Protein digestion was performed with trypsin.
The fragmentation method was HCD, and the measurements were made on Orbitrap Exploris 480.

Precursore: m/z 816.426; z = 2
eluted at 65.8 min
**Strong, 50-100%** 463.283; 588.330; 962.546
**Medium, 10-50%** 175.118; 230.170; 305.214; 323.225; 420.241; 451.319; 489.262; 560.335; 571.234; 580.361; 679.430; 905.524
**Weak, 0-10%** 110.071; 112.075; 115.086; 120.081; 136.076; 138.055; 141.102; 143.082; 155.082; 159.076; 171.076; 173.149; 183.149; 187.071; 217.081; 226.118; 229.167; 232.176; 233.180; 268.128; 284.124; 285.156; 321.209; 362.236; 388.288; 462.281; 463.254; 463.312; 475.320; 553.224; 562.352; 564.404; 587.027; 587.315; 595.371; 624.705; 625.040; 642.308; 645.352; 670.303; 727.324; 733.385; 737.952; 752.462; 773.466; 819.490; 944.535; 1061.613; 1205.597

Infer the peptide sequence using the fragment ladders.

The precursor ion at m/z 816.426 carries charge 2+, so its neutral mass is 1630.837 Da.

Reading from the C-terminal end, the y series starts at water plus a proton (19.018):
y1 451.319: +432.301 = K(+304.21)
y2 580.361: +129.042 = E
y3 679.430: +99.069 = V
y5 905.524: +226.094 = possibly E + P (order not shown)
y6 962.546: +57.022 = G
y7 1061.613: +99.067 = V
From the last y ion to the intact peptide (MH+): 570.23 = a stretch that the mass alone does not identify

From a start of one proton (1.007), the b ions read from the N-terminal end:
b1 420.241: +419.234 = D with the terminal +304.21
b2 571.234: +150.993 = C(+47.98)
b3 670.303: +99.069 = V
b4 727.324: +57.021 = G

Result: [TMTpro]-DC[Trioxidation]VG[226.094]VEK[TMTpro], incomplete where a mass is shown.

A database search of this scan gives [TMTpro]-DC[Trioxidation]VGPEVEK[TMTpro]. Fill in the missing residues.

226.094: PE, 226.095 by calculation
Its calculated mass is 1630.837 Da, and the precursor gives 1630.837.

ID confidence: strong, 90%
Peak identities:
962.546 → y6
451.319 → y1
420.241 → b1
571.234 → b2
905.524 → y5
580.361 → y2
305.214 → tag ion
679.430 → y3
642.308 → a3
1061.613 → y7
553.224 → b2-H2O
284.124 → int. GPE
727.324 → b4
944.535 → y6-H2O
562.352 → y2-H2O
670.303 → b3